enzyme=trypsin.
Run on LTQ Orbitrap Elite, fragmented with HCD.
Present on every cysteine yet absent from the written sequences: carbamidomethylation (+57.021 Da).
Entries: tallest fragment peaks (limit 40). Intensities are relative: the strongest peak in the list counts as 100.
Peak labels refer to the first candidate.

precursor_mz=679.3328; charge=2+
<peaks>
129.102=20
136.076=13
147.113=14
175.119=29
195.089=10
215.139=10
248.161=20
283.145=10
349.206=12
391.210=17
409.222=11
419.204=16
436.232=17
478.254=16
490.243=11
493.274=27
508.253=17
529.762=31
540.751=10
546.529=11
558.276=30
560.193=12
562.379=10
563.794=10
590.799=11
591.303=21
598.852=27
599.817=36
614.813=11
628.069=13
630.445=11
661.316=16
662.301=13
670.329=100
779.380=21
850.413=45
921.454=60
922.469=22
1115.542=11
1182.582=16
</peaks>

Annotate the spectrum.
129.102 = y1-18, 147.113 = y1, 195.089 = internal GH, 215.139 = a2, 248.161 = y2, 349.206 = y3, 419.204 = b4-18, 478.254 = y4, 490.243 = b5-18, 508.253 = b5, 529.762 = y10^2, 558.276 = y11^2, 614.813 = y12^2, 662.301 = y6-18, 670.329 = p-18^2, 779.380 = y7, 850.413 = y8, 921.454 = y9, 1115.542 = y11

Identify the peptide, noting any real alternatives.
ELGHAAVSDETTK
Assignment confidence: very high

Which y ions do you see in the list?
y1, y2, y3, y4, y7, y8, y9, y10, y11 and y12.

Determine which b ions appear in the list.
b5.

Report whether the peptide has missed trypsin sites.
No, none.

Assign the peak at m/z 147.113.
The ion observed at m/z 147.113 is y1. It represents the last residue (K), charge 1+.